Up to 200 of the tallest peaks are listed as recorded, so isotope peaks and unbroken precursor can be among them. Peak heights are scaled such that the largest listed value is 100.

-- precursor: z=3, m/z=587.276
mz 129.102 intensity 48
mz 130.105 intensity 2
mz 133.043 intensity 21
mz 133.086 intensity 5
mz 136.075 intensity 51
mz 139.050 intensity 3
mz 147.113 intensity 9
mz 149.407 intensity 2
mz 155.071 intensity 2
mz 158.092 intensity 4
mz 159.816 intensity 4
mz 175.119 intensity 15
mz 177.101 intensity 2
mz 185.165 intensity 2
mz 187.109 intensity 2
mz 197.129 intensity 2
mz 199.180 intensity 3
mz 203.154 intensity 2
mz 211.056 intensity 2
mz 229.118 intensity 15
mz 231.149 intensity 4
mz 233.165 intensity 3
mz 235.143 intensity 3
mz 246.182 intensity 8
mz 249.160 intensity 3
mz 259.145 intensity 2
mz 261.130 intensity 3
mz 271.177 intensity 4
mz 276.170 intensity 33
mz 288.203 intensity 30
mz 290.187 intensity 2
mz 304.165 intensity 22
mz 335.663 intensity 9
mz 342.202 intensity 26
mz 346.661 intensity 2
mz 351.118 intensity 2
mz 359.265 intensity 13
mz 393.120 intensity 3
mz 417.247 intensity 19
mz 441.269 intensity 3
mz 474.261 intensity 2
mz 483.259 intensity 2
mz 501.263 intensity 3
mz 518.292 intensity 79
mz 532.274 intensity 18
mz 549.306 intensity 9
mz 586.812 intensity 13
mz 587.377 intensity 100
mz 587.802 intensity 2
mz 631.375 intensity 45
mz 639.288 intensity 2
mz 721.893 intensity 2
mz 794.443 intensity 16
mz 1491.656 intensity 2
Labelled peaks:
175.119,y1
288.203,y2
518.292,y4
631.375,y5
794.443,y6
304.165,b2
417.247,b3
532.274,b4
158.092,y1-NH3
271.177,y2-NH3
501.263,y4-NH3
129.102,a1
276.170,a2
229.118,int. LD
133.043,imm C(cam)
136.075,imm Y
130.105,a1 iso1
Possible sequences:
  [Carbamidomethyl]-VFLDC[Carbamidomethyl]C[Carbamidomethyl]NYITELR (confidence 75%)
Precursor neutral mass: 1758.806 Da

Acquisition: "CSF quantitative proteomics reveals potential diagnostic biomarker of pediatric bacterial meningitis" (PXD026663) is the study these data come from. Biological source: Homo sapiens. The peptides result from digestion with trypsin. Instrument | Q Exactive. Multiply charged fragments may be listed at their singly charged m/z, since the data were charge-deconvoluted.